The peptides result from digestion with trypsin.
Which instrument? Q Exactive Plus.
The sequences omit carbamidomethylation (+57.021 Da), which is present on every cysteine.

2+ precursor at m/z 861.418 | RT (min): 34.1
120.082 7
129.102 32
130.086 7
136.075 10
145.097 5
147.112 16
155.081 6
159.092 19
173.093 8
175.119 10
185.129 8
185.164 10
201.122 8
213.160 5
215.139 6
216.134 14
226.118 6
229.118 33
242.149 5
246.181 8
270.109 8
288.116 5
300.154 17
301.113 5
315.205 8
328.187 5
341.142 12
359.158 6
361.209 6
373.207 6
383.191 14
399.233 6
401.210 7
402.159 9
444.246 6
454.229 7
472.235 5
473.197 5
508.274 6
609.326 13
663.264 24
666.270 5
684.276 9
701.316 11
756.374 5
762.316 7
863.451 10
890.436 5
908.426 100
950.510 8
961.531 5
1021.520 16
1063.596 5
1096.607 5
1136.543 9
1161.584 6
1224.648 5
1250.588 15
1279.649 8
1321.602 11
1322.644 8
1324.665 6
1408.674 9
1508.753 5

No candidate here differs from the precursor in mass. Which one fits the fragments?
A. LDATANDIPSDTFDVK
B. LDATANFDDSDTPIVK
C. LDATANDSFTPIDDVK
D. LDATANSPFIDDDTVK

(A)

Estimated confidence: confident
Annotation: 908.426 is y8, 229.118 is b2, 129.102 is y1-18, 663.264 is internal PSDTFD, 300.154 is b3, 1021.520 is y9, 147.112 is y1, 1250.588 is y11, 383.191 is b4-18, 609.326 is y5, 701.316 is b7, 1321.602 is y12, 1136.543 is y10, 402.159 is internal TAND, 684.276 is b7-17, 246.181 is y2, 270.109 is internal DAT-18, 173.093 is internal AT, 201.122 is a2, 454.229 is b5-18, 130.086 is y1-17, 401.210 is b4, 120.082 is immonium F, 361.209 is y3, 444.246 is a5, 155.081 is internal AT-18, 359.158 is internal DATA, 508.274 is y4, 373.207 is a4, 288.116 is internal DAT, 890.436 is y8-18, 472.235 is b5, 301.113 is internal AND, 145.097 is internal AT-28